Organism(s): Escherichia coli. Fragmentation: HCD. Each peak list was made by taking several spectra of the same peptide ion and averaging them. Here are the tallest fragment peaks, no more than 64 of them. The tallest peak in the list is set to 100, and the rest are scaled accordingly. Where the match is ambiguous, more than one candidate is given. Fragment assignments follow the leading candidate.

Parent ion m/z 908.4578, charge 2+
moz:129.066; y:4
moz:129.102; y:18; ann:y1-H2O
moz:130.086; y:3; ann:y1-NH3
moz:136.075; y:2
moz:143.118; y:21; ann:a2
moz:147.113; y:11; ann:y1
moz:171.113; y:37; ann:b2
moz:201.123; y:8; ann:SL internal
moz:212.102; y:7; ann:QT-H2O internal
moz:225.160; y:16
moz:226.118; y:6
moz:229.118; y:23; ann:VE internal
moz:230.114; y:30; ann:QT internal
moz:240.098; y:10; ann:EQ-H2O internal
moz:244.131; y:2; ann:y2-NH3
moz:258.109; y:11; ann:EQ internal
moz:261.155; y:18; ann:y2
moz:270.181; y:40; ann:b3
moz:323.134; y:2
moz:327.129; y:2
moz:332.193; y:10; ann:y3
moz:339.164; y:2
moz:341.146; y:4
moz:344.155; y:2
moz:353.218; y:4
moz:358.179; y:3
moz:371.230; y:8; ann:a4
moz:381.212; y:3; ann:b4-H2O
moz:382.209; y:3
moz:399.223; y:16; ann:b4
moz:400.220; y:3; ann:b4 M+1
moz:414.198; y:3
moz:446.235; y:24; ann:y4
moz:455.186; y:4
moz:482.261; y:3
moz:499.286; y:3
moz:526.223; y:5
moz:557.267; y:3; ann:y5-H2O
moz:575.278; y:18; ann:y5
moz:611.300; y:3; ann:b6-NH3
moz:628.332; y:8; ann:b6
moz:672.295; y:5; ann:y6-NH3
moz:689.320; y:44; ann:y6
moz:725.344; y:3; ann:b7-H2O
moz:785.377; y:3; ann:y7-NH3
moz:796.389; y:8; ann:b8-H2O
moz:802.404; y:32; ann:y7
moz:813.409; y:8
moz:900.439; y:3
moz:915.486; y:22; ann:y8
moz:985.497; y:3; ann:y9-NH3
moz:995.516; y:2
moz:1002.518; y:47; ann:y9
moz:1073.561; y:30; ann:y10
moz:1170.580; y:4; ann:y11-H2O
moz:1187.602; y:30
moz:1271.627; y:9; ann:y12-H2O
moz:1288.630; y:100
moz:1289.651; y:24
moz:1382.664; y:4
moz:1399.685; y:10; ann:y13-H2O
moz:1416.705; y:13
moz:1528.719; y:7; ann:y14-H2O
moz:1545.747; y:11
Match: GLVEQTN(+0.98)ASLLNENANK (0.99)
Molecular formula: C75H126N22O30
Monoisotopic mass: 1814.9010 Da
Organism: Escherichia coli
Stretches of unproven order: G1-L2, Q5-T6